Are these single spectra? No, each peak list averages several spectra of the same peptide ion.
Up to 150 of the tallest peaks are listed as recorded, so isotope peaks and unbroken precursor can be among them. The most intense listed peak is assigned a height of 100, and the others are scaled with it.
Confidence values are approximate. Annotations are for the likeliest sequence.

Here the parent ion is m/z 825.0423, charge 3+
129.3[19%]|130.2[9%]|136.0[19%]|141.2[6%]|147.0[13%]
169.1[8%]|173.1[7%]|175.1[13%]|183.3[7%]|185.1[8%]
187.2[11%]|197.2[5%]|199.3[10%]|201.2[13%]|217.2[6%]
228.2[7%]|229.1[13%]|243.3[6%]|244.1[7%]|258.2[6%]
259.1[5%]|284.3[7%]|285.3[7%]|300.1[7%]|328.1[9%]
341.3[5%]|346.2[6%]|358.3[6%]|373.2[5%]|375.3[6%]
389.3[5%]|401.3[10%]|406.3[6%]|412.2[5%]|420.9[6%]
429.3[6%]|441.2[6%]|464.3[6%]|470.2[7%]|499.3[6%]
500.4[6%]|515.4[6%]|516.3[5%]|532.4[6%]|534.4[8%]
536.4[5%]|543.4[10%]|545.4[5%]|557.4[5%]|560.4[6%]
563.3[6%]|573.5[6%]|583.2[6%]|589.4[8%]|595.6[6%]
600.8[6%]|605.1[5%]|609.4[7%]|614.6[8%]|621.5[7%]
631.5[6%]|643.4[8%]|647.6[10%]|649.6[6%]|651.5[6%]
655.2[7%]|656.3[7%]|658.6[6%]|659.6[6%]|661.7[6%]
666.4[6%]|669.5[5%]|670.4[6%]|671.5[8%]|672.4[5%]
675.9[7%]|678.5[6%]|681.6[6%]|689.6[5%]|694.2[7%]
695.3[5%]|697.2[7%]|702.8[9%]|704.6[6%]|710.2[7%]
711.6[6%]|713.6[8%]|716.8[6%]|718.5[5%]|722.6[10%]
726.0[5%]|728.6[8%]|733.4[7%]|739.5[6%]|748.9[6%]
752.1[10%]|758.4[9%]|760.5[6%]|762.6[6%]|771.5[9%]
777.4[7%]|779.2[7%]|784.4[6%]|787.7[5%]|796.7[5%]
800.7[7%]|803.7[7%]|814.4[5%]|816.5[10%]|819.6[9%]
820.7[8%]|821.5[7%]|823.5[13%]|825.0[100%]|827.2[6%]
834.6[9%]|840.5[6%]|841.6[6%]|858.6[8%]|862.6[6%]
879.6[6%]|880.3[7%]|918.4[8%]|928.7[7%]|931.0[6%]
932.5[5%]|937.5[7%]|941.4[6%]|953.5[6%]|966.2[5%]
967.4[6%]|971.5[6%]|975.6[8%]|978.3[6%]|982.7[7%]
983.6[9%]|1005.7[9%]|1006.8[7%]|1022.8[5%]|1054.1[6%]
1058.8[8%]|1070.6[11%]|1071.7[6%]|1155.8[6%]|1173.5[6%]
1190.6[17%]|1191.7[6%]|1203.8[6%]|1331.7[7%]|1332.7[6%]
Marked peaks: 175.1 is y1 +R; 401.3 is y3 +PE; 532.4 is y4 +M; 589.4 is y5 +G; 983.6 is y8 +C[Carbamidomethyl]PH; 1070.6 is y9 +S; 1331.7 is y11 +NF; 666.4 is y11^2; 787.7 is y13^2 +EI; 879.6 is y15^2 +AL; 1058.8 is y19^2; 229.1 is b2 +VE; 358.3 is b3 +E; 702.8 is b13^2; 971.5 is b18^2; 201.2 is a2 or y3^2; 1071.7 is y9 iso1; 1332.7 is y11 iso1
Call: VEESGVDALEINFSC[Carbamidomethyl]PHGMPER
Chance of being right: 99%
Calculated mass: 2472.1050 Da | Order not fixed by the main ion series: V1-E2, S4-D7, A8-L9, E10-I11, N12-F13, C15-H17, P20-E21

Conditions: Species sampled: Zea mays. Fragmentation | HCD. Fragment m/z values are accurate only to about 0.5.